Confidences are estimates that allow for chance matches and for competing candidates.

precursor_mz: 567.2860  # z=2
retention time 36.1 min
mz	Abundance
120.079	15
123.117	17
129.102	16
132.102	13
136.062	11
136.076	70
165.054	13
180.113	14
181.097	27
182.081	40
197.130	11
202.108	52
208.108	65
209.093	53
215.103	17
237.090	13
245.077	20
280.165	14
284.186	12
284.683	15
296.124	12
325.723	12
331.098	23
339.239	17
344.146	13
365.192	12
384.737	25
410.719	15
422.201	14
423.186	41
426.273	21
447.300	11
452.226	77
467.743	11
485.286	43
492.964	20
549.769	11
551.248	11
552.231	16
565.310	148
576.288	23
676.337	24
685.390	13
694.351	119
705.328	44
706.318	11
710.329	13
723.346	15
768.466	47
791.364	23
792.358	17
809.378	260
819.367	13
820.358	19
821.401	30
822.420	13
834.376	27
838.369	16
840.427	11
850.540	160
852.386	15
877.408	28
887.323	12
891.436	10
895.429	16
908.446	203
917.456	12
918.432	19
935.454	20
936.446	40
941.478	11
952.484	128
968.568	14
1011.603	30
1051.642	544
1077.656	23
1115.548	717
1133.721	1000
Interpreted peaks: 136.076 imm Y, 182.081 y1, 208.108 b2-H2O, 209.093 b2-NH3, 296.124 y2, 344.146 int. VDE, 410.719 b7-H2O++, 422.201 b4-H2O, 423.186 b4-NH3, 452.226 y3, 467.743 b8-H2O++, 551.248 b5-H2O, 552.231 b5-NH3, 565.310 y4, 676.337 y5-H2O, 694.351 y5, 791.364 y6-H2O, 792.358 y6-NH3, 809.378 y6, 908.446 y7, 935.454 b8-NH3, 952.484 b8
Candidate sequences:
  QPVDEIRNY (firm, 99%)
Mods: none
Formula: C49H76N14O17
Error: +5.4 ppm
Matched intensity: 29%
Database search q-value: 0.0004
Protein's organism: Homo sapiens

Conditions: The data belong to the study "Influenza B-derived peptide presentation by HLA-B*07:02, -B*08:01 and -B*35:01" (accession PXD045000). Organism of origin: Homo sapiens. Cryomilled cell lysis, HLA-I immunoaffinity purification with W6/32, acid elution, RP-HPLC fractionation pooled into 9 pools, iRT peptides spiked; DDA LC-MS/MS on Q Exactive Plus. The sample: strain: C1R.B*35:01; material: B-lymphoblastoid cells; genotype: transfected with HLA-B*35:01; treatment: uninfected; extract: HLA class I peptides immunopurified with W6/32 antibody; fraction: pool 2. Prep note: protease digestion skipped.